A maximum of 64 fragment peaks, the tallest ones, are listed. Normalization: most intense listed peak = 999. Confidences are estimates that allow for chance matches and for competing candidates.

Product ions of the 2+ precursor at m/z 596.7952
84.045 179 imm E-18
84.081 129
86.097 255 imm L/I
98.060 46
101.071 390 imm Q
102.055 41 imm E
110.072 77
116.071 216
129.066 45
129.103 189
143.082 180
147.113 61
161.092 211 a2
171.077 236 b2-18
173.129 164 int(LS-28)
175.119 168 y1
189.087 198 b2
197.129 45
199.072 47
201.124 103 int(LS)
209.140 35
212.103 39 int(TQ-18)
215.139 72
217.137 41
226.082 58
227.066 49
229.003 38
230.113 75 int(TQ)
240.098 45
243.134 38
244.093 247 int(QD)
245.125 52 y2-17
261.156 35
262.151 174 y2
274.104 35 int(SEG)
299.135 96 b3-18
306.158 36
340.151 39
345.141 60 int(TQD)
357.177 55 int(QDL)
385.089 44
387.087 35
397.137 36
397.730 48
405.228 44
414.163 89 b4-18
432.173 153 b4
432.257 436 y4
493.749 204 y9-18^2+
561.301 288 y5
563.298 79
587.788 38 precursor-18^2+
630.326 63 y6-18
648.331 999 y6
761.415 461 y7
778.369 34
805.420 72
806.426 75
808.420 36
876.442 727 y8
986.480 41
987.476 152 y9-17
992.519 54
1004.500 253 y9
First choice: STQDLSEGISR (confidence 0.99)
Mods: none; Theoretical neutral mass: 1191.5731 Da; Precursor mass error: +2.3 ppm; Explained intensity: 76%

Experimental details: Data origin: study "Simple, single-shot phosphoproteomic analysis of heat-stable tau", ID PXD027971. The study's record names Macaca mulatta and Rattus norvegicus. Sample details: material: dorsolateral prefrontal cortex; time: 25.3 years of age; age group: aged; extract: heat-stable fraction, total lysate (unenriched). Digested with trypsin. The spectra were recorded on Q Exactive.